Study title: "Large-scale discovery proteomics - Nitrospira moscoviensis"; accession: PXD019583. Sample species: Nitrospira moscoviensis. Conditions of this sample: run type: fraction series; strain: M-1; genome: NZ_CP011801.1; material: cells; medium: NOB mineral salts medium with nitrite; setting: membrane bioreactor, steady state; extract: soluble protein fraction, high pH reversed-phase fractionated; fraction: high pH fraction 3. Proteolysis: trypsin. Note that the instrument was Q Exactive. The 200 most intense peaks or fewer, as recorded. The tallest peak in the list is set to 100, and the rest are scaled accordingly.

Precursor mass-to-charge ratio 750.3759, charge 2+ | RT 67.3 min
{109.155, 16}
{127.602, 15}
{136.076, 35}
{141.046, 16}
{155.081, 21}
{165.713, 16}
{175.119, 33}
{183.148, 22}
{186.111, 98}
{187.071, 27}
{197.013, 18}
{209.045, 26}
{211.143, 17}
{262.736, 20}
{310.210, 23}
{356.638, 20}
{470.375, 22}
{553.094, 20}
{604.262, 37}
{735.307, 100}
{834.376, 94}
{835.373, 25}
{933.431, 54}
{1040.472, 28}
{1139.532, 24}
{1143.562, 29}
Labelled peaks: 175.12 is y1+ +R; 604.26 is y6+; 735.31 is y7+ +M; 834.38 is y8+ +V; 187.07 is b2+ +EG; 155.08 is int(GP); 183.15 is int(PL-CO); 211.14 is int(PL); 310.21 is int(PLV); 835.37 is y8+ isotope
Peptide: EGLGPLVVMGGEGER (prob. 99%)
Modifications: none
Theoretical neutral mass: 1498.7450 Da
Cleavages seen: 5 of 14
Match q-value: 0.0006
Observed mass: 1498.737 Da